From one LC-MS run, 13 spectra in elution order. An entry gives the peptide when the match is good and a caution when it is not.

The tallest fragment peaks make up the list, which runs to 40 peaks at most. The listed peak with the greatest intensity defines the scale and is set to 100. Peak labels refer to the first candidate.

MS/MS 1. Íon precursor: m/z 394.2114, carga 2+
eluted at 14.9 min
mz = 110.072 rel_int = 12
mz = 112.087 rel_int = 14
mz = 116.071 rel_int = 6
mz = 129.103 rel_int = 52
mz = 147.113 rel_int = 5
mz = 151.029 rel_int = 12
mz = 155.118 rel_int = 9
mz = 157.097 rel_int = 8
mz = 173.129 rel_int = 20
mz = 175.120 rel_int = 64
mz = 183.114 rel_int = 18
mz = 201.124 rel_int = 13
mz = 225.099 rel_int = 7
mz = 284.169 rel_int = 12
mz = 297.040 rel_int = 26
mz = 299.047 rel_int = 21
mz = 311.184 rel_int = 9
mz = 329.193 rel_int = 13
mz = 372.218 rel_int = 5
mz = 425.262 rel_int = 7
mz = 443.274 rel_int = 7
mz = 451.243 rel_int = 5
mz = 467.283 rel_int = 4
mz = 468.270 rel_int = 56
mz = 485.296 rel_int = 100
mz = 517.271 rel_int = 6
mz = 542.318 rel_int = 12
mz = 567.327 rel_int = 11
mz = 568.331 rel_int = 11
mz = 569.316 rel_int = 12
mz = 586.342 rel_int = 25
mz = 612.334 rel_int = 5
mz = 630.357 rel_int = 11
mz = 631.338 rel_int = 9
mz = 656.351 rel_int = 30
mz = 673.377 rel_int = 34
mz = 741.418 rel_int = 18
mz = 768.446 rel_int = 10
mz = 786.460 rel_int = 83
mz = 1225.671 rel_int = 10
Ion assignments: 147.113: y1; 284.169: y2; 157.097: b2; 567.327: y5-CH4SO; 129.103: a2; 110.072: immonium H
Call: GVM[Oxidation]LSHK, strong
Theoretical neutral mass: 786.4058 Da; Neutral mass: 786.408 Da; Order not fixed by the main ion series: G1-V2, M3-S5

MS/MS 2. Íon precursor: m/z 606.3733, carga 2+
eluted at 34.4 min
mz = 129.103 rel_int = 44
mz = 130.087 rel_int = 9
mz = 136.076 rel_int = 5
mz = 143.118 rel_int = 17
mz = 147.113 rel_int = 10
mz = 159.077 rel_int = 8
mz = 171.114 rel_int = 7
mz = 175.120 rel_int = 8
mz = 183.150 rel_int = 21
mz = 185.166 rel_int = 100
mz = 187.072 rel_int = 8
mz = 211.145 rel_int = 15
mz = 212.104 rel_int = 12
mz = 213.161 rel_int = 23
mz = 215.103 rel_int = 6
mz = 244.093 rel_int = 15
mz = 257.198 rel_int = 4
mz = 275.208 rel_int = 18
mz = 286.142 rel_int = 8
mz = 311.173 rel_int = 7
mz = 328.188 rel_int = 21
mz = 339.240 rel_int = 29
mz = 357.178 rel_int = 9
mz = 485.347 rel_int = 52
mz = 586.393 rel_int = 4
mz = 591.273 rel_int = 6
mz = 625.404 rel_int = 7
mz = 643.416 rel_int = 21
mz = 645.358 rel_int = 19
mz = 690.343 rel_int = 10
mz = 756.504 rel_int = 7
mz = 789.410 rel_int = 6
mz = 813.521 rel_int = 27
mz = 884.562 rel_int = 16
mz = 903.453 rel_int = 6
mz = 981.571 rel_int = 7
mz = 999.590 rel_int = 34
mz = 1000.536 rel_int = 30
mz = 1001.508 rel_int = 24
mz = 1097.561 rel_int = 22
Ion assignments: 147.113: y1; 275.208: y2; 485.347: y4; 586.393: y5; 643.416: y6; 756.504: y7; 813.521: y8; 884.562: y9; 999.590: y10; 213.161: b2; 328.188: b3; 129.103: y1-H2O; 130.087: y1-NH3; 257.198: y2-H2O; 625.404: y6-H2O; 981.571: y10-H2O; 185.166: a2; 143.118: GL-CO internal; 159.077: GT internal; 171.114: GL internal; 187.072: DA internal; 215.103: VD internal; 244.093: DAG internal; 286.142: VDA internal; 339.240: PLK internal; 357.178: DAGL internal
Call: LVDAGLGTPLKK, very strong
Theoretical neutral mass: 1210.7285 Da; Protein: Phosphoenolpyruvate carboxykinase [GTP] (pckG, A0A0B7H049); Location: 44-55; Neutral mass: 1210.732 Da; Order not fixed by the main ion series: L1-V2, P9-L10
Further peaks fit a co-eluting peptide: LPPNVVEESAR, charge 2, m/z 605.83; its peaks: 175.120: y1; 211.145: b2; 591.273: y5; 690.343: y6; 789.410: y7; 903.453: y8; 1097.561: y10

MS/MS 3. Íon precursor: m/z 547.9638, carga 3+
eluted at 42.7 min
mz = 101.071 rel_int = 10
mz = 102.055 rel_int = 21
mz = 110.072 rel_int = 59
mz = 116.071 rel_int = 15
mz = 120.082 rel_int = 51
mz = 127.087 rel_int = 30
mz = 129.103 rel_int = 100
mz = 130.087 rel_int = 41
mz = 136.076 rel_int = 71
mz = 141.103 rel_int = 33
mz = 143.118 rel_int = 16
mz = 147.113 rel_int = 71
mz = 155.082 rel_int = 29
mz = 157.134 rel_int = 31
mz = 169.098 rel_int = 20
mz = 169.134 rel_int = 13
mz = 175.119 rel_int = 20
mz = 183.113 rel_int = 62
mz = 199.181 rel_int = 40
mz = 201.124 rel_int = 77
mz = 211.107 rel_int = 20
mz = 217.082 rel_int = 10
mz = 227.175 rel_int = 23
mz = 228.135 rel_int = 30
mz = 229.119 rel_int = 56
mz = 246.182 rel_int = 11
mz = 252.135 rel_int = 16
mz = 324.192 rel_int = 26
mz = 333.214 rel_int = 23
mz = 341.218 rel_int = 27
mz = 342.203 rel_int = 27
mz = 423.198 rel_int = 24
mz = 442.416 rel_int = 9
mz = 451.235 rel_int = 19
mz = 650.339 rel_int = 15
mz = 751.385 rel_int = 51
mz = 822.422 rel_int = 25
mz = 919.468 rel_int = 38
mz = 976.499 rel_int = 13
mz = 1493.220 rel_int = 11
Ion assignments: 147.113: y1; 246.182: y2; 333.214: y3; 650.339: y6; 751.385: y7; 822.422: y8; 919.468: y9; 976.499: y10; 229.119: b2; 342.203: b3; 129.103: y1-H2O; 130.087: y1-NH3; 451.235: y9-H2O^2; 211.107: b2-H2O; 324.192: b3-H2O; 102.055: a1; 201.124: a2; 127.087: PG-CO internal; 141.103: PA-CO internal; 155.082: PG internal; 169.098: PA internal; 199.181: LL-CO internal; 217.082: TD internal; 227.175: LL internal; 228.135: LN internal; 252.135: PGP internal; 341.218: LLN internal
Call: EVLLNPGPATTTDSVK, very strong
Theoretical neutral mass: 1640.8621 Da; Protein: 2-aminoethylphosphonate--pyruvate transaminase (FUT82_08635, A0A0B7GPP9); Location: 250-265; Neutral mass: 1640.870 Da; Order not fixed by the main ion series: E1-V2, L4-P6, T11-D13

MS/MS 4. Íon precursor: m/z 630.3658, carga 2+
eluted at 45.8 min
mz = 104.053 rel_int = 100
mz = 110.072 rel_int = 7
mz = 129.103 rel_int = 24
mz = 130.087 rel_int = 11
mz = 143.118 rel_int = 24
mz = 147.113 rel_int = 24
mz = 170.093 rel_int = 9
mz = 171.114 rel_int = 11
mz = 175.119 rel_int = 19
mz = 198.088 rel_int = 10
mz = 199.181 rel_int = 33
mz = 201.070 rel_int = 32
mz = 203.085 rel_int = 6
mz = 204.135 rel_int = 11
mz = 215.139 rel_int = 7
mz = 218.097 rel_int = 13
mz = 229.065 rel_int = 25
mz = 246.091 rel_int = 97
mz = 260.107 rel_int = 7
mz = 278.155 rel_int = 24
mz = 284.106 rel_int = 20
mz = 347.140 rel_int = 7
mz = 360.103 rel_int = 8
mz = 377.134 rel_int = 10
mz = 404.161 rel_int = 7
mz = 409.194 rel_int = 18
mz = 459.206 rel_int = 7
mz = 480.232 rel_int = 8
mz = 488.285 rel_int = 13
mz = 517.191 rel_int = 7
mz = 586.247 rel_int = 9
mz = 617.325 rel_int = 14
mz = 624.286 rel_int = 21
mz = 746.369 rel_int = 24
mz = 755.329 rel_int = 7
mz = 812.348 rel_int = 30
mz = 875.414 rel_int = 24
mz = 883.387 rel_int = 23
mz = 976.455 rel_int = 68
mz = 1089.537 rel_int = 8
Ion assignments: 147.113: y1; 204.135: y2; 129.103: y1-H2O; 130.087: y1-NH3; 199.181: a2
Call: IISDNSSILIGK, weak
Neutral mass: 1258.717 Da
Further peaks fit a co-eluting peptide: MNMAGMGSAMMK, charge 2, m/z 630.26; its peaks: 246.091: b2; 278.155: y2; 377.134: b3; 409.194: y3; 480.232: y4; 624.286: y6; 755.329: y7; 812.348: y8; 883.387: y9

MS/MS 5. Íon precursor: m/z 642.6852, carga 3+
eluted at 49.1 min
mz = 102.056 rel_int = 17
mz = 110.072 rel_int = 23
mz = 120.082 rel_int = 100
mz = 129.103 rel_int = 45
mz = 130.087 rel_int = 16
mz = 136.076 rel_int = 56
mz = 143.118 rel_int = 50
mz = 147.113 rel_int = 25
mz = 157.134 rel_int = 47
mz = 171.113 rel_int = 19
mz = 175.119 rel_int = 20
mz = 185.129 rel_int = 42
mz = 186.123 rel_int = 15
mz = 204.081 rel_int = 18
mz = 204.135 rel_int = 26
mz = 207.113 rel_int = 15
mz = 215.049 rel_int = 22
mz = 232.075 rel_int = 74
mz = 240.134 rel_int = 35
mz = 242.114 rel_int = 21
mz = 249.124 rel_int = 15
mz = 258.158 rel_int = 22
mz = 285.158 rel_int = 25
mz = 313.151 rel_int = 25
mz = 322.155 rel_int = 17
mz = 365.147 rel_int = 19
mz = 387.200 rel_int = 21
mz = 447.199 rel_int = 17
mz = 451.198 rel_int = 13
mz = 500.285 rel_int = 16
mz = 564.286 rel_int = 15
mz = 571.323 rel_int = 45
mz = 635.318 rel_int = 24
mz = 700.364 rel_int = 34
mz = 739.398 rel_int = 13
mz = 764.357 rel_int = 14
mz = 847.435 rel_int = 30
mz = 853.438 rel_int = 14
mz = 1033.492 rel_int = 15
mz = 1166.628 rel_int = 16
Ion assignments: 147.113: y1; 204.135: y2; 185.129: b2; 129.103: y1-H2O; 130.087: y1-NH3; 186.123: y2-H2O; 853.438: b17-NH3^2; 157.134: a2; 285.158: AVN internal; 365.147: NSY internal; 136.076: immonium Y
Call: LAVNSYIAGGKDGYVTLGK, weak
Neutral mass: 1925.034 Da

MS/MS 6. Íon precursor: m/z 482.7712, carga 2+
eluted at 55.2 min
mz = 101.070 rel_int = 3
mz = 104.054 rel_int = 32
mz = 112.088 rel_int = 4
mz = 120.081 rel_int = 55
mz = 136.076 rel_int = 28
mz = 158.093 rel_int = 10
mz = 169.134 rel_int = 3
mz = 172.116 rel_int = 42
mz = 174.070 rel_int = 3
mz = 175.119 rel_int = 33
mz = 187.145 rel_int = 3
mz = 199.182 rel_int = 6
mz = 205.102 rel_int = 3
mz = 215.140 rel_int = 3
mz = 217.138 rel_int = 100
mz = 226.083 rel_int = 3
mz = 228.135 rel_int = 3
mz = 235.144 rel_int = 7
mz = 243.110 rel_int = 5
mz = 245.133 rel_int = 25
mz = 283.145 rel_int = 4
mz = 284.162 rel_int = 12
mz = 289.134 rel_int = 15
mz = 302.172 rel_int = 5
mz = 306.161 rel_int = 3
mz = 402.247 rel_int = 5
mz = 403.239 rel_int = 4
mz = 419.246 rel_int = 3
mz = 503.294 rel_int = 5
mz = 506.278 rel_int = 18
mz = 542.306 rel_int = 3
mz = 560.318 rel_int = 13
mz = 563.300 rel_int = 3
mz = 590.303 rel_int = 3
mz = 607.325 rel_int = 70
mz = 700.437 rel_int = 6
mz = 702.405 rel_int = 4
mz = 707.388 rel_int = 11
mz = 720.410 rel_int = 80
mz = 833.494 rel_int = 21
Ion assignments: 175.119: y1; 306.161: y2; 419.246: y3; 506.278: y4; 607.325: y5; 720.410: y6; 833.494: y7; 245.133: b2; 158.093: y1-NH3; 289.134: y2-NH3; 590.303: y5-NH3; 702.405: y6-H2O; 217.138: a2; 187.145: IT-CO internal; 215.140: IT internal; 284.162: ITS-H2O internal; 302.172: ITS internal; 104.054: immonium M; 112.088: immonium R-NH3
Call: MLITSLMR, very strong
Theoretical neutral mass: 963.5245 Da; Protein: Uncharacterized protein (FUT82_00250, A0A0B7H3D7); Location: 442-449; Neutral mass: 963.528 Da; Order not fixed by the main ion series: none
Further peaks fit a co-eluting peptide: FYQNLAFGTGGLR, charge 3, m/z 481.92; its peaks: 402.247: y4; 503.294: y5; 560.318: y6; 707.388: y7

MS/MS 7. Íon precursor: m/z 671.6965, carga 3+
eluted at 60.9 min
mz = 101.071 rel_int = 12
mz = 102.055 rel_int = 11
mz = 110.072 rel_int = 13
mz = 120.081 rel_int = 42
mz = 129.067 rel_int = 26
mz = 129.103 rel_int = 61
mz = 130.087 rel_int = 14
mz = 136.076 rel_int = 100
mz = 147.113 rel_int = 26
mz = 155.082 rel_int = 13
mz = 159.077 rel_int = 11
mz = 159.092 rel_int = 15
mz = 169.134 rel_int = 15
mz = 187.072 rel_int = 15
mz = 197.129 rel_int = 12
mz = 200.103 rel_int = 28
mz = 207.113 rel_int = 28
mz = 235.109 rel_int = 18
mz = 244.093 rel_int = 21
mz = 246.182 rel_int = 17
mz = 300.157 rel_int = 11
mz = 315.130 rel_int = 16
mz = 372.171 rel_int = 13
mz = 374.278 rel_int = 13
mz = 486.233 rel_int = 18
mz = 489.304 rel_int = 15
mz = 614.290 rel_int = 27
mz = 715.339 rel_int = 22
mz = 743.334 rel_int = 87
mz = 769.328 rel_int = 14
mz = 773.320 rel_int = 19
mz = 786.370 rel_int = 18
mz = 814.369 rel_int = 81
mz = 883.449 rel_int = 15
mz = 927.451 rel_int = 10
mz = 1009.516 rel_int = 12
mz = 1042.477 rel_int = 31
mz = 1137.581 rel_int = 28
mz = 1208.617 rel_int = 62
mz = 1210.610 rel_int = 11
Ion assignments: 147.113: y1; 246.182: y2; 489.304: y4; 883.449: y8; 129.103: y1-H2O; 130.087: y1-NH3; 120.081: immonium F; 136.076: immonium Y
Call: NPVYSFPVLLSSGYKDVK, weak
Neutral mass: 2012.068 Da
Further peaks fit a co-eluting peptide: DDRVQEALDAGAAYAGADEYIDKVK, charge 4, m/z 671.58; its peaks: 374.278: y3; 486.233: b4; 614.290: b5; 743.334: b6; 814.369: b7; 927.451: b8; 1009.516: y8; 1042.477: b9; 1137.581: y10; 1208.617: y11

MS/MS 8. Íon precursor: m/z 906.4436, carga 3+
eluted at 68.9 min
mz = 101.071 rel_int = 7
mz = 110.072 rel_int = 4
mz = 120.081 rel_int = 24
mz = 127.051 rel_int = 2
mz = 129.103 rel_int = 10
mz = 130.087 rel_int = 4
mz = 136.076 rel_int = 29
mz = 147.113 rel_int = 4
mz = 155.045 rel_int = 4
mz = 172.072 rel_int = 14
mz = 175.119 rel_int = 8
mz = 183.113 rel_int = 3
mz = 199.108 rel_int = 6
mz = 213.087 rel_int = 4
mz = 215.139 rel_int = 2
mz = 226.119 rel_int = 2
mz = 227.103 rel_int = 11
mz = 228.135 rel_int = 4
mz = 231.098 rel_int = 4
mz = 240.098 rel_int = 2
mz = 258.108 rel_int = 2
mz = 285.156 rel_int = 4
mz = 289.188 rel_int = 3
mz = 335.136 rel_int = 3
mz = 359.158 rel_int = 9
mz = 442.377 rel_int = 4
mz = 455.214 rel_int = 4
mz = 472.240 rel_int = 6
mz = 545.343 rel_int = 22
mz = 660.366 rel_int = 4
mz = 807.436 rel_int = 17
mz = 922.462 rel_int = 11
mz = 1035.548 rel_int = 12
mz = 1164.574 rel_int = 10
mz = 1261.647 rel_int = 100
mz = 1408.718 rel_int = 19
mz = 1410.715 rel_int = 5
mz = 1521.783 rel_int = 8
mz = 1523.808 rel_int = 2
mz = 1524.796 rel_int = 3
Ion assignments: 175.119: y1; 545.343: y4; 660.366: y5; 807.436: y6; 922.462: y7; 1035.548: y8; 1164.574: y9; 1261.647: y10; 1408.718: y11; 1521.783: y12; 172.072: b2; 335.136: b3; 155.045: b2-NH3; 199.108: PE-CO internal; 213.087: TE-H2O internal; 227.103: PE internal; 231.098: TE internal; 240.098: EQ-H2O internal; 258.108: EQ internal; 359.158: TEQ internal; 455.214: PEID internal; 472.240: TEQI internal; 101.071: immonium Q; 120.081: immonium F; 136.076: immonium Y
Call: GNYSM[Oxidation]GVTEQIIFPEIDFDKIER, very strong
Theoretical neutral mass: 2716.3054 Da; Protein: Large ribosomal subunit protein uL5 (rplE, A0A0B7GX58); Location: 130-152; Neutral mass: 2716.309 Da; Order not fixed by the main ion series: G1-N2, S4-I11, K20-E22

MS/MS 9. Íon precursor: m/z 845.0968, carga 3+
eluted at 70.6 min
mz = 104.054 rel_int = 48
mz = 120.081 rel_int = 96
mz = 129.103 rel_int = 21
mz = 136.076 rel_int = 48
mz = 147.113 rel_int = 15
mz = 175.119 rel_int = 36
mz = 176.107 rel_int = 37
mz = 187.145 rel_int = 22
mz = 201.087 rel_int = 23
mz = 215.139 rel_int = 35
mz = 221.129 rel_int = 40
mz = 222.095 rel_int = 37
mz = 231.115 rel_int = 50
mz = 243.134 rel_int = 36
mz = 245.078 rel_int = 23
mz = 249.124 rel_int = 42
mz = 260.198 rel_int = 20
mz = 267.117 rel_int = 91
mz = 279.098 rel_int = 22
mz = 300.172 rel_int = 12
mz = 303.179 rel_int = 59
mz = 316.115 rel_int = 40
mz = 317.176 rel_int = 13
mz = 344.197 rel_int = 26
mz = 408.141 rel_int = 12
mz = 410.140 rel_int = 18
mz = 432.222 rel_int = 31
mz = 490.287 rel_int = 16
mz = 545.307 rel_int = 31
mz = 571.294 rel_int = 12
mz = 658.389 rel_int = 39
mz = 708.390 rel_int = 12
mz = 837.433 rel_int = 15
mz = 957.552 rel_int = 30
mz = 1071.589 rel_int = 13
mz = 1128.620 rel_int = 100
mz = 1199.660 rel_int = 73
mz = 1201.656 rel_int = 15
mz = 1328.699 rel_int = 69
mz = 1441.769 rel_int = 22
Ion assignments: 175.119: y1; 201.087: b2; 120.081: immonium F
Call: EAALFVPSGTFGNQLALFTHC[Carbamidomethyl]PR, weak; TLYHC[Carbamidomethyl]IAC[Carbamidomethyl]YGNYSLMRIRLK at M+1, very weak
Neutral mass: 2532.269 Da
Further peaks fit a co-eluting peptide: FTIEAGNLWLIEQR, charge 2, m/z 845.46; its peaks: 249.124: b2; 303.179: y2; 432.222: y3; 545.307: y4; 658.389: y5; 957.552: y7; 1071.589: y8; 1128.620: y9; 1199.660: y10; 1328.699: y11

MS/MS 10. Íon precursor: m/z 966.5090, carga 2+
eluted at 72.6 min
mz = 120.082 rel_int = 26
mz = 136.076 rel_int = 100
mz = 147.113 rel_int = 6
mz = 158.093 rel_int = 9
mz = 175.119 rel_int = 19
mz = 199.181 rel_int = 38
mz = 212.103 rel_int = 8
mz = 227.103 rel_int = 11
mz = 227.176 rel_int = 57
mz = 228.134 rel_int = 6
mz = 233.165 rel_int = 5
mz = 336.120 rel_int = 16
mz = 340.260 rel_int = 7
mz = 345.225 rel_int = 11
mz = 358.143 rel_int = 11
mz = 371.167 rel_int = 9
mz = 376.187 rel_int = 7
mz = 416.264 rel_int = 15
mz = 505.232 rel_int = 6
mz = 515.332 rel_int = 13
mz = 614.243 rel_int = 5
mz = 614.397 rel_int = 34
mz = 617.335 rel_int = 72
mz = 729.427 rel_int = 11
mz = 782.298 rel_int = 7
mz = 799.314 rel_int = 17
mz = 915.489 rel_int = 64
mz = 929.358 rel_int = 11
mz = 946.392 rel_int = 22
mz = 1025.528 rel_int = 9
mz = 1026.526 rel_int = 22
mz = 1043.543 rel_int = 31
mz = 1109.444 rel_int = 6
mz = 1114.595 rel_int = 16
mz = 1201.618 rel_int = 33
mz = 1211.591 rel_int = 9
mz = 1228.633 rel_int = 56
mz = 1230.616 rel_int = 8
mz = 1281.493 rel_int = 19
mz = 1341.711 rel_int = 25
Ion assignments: 147.113: y1; 617.335: y5; 1201.618: y11; 227.176: b2; 340.260: b3; 199.181: a2; 358.143: PEM internal; 376.187: LFD internal; 505.232: LFDE internal; 120.082: immonium F
Call: ILLFDEPTSALDPEMIK, strong
Theoretical neutral mass: 1930.9962 Da; Neutral mass: 1931.003 Da; Order not fixed by the main ion series: F4-E6, P7-D12, P13-I16
Further peaks fit a co-eluting peptide: DPNTGENAFYGDYLINAQGEDVVAGIR, charge 3, m/z 966.79; its peaks: 175.119: y1; 345.225: y3; 416.264: y4; 515.332: y5; 614.243: b6; 614.397: y6; 729.427: y7; 915.489: y9; 946.392: b9; 1043.543: y10; 1114.595: y11; 1228.633: y12; 1341.711: y13

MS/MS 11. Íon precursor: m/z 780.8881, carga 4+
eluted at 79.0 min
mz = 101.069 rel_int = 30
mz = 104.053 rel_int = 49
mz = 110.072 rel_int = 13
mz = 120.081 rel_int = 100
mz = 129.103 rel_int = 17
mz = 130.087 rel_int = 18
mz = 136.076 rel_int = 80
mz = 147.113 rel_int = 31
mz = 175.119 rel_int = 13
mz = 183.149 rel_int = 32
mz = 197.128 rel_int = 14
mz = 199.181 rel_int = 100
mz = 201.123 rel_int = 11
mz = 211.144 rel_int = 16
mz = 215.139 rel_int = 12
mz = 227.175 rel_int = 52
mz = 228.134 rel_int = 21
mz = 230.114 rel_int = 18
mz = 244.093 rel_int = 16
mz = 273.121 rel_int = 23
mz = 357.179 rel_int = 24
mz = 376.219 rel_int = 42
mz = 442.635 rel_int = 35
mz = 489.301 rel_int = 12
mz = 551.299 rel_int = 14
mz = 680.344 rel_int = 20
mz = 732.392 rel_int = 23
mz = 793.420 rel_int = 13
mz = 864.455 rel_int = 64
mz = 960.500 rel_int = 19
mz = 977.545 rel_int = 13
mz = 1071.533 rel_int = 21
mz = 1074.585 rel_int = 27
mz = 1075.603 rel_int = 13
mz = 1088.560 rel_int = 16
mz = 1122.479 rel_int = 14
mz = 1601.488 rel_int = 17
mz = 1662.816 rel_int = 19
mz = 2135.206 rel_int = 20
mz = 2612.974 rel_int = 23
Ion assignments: 147.113: y1; 376.219: y3; 489.301: y4; 732.392: y6; 960.500: y8; 1088.560: y9; 227.175: b2; 129.103: y1-H2O; 130.087: y1-NH3; 1071.533: y9-NH3; 199.181: a2; 228.134: GAV internal; 273.121: SNA internal; 357.179: VQE internal; 101.069: immonium Q; 104.053: immonium M
Call: IITDSMNEMASGAVQISNAVQEVNEITQK, strong
Theoretical neutral mass: 3119.5115 Da; Neutral mass: 3119.523 Da; Order not fixed by the main ion series: T3-V20, E22-V23, N24-E25, T27-Q28

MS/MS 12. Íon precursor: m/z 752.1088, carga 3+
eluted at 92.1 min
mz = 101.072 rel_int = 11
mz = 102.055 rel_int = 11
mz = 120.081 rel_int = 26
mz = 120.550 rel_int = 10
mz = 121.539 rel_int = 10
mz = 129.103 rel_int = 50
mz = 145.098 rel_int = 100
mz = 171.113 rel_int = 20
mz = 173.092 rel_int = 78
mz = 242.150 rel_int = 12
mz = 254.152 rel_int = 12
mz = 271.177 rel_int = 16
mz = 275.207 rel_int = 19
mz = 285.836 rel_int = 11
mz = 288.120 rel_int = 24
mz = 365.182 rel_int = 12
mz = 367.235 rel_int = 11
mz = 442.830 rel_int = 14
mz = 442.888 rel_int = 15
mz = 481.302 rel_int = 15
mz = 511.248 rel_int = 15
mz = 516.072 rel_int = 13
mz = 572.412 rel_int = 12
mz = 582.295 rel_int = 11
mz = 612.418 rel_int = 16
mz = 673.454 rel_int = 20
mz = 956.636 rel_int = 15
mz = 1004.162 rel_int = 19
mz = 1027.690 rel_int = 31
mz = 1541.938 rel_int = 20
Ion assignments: 275.207: y2; 572.412: y5; 673.454: y6; 956.636: y9; 1027.690: y10; 1541.938: y16; 173.092: b2; 129.103: y1-H2O; 511.248: b6-H2O; 582.295: b7-H2O; 145.098: a2; 171.113: GL internal; 242.150: LGA internal; 288.120: ASE internal; 102.055: immonium E
Call: TAEGLGAIGASEAVAALVTALLKK, strong
Theoretical neutral mass: 2253.2944 Da; Protein: 2-C-methyl-D-erythritol 2,4-cyclodiphosphate synthase (ispF, A0A0B7GRL2); Location: 134-157; Neutral mass: 2253.305 Da; Order not fixed by the main ion series: T1-A2, E3-I8, G9-V14, A16-V18, A20-L22

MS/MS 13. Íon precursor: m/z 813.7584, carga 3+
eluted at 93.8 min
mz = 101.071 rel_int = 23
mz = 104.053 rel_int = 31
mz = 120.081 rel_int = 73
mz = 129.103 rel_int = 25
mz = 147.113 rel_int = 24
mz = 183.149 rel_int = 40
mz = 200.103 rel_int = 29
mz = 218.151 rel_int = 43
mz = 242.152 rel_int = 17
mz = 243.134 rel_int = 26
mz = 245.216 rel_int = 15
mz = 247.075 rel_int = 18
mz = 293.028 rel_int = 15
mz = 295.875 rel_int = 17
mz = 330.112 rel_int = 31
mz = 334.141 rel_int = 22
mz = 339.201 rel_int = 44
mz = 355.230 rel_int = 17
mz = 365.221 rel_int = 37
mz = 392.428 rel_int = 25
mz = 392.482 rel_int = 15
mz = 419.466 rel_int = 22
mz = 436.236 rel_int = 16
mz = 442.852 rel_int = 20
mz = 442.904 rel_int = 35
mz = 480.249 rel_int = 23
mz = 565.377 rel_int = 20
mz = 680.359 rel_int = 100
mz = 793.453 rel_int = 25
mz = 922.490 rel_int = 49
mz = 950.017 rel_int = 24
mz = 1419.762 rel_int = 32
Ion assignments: 147.113: y1; 218.151: y2; 365.221: y3; 480.249: y4; 680.359: y6; 793.453: y7; 922.490: y8; 247.075: b2; 129.103: y1-H2O; 330.112: b3-H2O; 200.103: QA internal; 242.152: LQ internal; 243.134: LE internal; 334.141: DFA internal; 101.071: immonium Q; 104.053: immonium M; 120.081: immonium F
Call: MDTASFTPLQAAGLLEISLDFAK, strong
Theoretical neutral mass: 2438.2403 Da; Protein: Uncharacterized protein (FUT82_00250, A0A0B7H3D7); Location: 351-373; Neutral mass: 2438.253 Da; Order not fixed by the main ion series: M1-D2, T3-L15, S18-L19

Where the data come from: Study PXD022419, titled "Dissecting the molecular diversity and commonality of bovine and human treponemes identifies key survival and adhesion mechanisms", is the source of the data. Conditions of this sample: material: cell pellet. Enzyme: trypsin. Instrument: Q Exactive.